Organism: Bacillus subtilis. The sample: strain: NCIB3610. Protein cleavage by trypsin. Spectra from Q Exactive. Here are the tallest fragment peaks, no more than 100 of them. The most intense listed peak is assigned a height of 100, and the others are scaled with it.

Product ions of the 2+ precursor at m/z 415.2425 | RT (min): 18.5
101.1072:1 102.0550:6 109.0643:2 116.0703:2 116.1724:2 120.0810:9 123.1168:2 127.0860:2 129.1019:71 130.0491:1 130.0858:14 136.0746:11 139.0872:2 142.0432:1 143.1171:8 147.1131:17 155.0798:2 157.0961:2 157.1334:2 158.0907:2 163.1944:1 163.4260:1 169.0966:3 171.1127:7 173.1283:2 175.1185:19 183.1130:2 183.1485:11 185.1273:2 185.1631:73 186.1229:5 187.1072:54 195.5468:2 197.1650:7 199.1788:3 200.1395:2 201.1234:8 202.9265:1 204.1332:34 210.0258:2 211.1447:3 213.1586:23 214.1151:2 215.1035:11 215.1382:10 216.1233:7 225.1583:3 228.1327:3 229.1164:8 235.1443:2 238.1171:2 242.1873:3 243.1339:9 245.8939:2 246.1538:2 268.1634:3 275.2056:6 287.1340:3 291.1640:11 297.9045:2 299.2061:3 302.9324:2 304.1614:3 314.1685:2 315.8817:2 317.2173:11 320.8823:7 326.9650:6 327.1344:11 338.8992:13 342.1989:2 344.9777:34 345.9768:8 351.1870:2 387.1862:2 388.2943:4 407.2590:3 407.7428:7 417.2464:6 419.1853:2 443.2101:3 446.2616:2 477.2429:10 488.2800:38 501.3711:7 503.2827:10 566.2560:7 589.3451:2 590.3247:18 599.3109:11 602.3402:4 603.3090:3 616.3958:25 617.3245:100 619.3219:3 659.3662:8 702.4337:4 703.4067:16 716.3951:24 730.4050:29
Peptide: VLEAIER
Estimated confidence: near certain, 99%
Mods: none
Calculated monoisotopic mass: 828.4705 Da
Backbone bonds with an ion: 6 of 6
Order taken from the database: none
Assigned peaks: immonium E (102.0550); y1-NH3 (158.0907); y1 (175.1185); a2 (185.1631); b2 (213.1586); y2-NH3 (287.1340); y2 (304.1614); int. LEA (314.1685); b3 (342.1989); y3 (417.2464); int. EAIE (443.2101); y4 (488.2800); y5-H2O (599.3109); y5 (617.3245); y6 (730.4050)